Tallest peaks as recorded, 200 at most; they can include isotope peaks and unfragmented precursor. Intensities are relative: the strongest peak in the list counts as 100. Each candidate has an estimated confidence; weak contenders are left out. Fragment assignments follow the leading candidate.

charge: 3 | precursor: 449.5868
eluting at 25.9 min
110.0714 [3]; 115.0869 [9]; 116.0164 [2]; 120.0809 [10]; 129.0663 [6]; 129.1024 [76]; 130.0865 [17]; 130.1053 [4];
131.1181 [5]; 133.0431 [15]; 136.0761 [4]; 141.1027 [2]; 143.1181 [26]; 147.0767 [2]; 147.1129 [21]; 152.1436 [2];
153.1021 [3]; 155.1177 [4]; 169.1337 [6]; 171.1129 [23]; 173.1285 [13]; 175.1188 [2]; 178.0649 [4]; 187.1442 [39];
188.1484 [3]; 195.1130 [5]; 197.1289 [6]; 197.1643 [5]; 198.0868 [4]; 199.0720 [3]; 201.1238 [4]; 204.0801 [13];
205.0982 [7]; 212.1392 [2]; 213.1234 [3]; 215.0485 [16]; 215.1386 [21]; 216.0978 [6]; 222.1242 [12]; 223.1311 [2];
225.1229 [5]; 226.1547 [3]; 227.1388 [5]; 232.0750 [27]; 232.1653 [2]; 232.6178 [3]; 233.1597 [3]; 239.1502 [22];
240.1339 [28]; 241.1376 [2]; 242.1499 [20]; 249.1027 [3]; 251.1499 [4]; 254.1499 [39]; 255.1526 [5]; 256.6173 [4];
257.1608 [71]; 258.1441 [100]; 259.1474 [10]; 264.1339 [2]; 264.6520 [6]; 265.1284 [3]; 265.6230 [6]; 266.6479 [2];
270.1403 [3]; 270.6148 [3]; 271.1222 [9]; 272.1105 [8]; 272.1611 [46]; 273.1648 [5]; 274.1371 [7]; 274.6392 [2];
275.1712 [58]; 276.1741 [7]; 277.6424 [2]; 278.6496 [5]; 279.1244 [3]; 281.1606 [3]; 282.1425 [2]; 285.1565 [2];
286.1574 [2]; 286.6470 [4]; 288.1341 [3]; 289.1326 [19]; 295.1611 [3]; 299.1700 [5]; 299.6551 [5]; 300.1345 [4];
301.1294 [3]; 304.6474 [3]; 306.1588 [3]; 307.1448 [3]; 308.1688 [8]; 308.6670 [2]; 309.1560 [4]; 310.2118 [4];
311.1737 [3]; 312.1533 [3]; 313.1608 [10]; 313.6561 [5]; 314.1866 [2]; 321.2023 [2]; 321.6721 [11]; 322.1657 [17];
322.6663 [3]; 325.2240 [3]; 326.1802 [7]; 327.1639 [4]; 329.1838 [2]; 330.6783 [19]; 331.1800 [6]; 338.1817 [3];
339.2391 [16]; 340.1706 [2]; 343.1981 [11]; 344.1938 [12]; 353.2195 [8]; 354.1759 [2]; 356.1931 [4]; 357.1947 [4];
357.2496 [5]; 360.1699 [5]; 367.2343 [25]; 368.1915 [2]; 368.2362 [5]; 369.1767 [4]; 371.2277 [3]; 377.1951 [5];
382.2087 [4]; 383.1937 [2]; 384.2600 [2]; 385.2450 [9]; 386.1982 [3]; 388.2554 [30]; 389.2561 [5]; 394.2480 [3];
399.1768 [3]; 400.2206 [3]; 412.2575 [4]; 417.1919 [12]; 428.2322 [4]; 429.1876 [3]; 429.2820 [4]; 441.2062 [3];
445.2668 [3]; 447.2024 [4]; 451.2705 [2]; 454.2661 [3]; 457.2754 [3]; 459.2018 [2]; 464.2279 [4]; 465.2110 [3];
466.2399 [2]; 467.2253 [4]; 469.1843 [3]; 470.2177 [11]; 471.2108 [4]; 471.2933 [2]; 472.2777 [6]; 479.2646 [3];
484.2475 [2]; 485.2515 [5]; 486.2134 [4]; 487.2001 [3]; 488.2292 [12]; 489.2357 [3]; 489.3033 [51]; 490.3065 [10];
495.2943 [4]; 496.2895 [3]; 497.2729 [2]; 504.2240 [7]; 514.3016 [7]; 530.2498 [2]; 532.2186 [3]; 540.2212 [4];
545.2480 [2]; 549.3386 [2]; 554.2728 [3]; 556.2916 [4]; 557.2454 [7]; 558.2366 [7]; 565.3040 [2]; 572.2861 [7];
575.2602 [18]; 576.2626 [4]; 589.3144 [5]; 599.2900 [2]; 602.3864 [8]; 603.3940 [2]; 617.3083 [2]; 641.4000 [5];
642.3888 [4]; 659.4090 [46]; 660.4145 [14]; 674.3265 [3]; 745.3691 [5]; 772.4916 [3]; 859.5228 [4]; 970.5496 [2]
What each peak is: y1 +K (147.1129) | y2 +Q (275.1712) | y3 +I (388.2554) | y4 +T (489.3033) | y5 +L (602.3864) | y6 +G (659.4090) | y7 +L (772.4916) | y8 +S (859.5228) | b2 +AC[Carbamidomethyl] (232.0750) | b3 +K (360.1699) | b4 +Q (488.2292) | b5 +S (575.2602) | b5++ (288.1341) | b7 +LG (745.3691) | y1-H2O (129.1024) | y1-NH3 (130.0865) | y2-H2O (257.1608) | y2-NH3 (258.1441) | y3-NH3 (371.2277) | y4-H2O (471.2933) | y4-NH3 (472.2777) | y6-H2O (641.4000) | y6-H2O++ (321.2023) | y9-NH3 (970.5496) | y10-H2O++ (549.3386) | b4-H2O (470.2177) | b5-H2O (557.2454) | b5-NH3 (558.2366) | a2 (204.0801) | int(GLT-H2O) (254.1499) | int(GLT) (272.1611) | int(QSL-H2O) (311.1737) | int(KQS-H2O) (326.1802) | int(QSL) (329.1838) | int(TIQ) (343.1981) | int(KQS) (344.1938) | int(LGLT) (385.2450) | int(C[Carbamidomethyl]KQ) (417.1919) | int(KQSL) (457.2754) | int(C[Carbamidomethyl]KQS) (504.2240) | C(cam) immonium (133.0431) | y1-H2O M+1 (130.1053) | int(GLT-H2O) M+1 (255.1526) | y2-NH3 M+1 (259.1474) | int(GLT) M+1 (273.1648) | y2 M+1 (276.1741) | y3 M+1 (389.2561) | b4 M+1 (489.2357) | y4 M+1 (490.3065) | b5 M+1 (576.2626) | y5 M+1 (603.3940) | y6 M+1 (660.4145)
Call: AC[Carbamidomethyl]KQSLGLTIQK 99%
Theoretical neutral mass: 1345.7388 Da; Mass error: -0.1 ppm; Observed mass: 1345.739 Da; Order not fixed by the main ion series: A1-C2

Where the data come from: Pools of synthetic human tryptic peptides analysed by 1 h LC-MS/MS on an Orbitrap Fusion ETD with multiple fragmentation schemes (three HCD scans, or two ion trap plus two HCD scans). Sample conditions: run type: standard. Tandem mass spectra were obtained by HCD. The peptides are synthetic standards.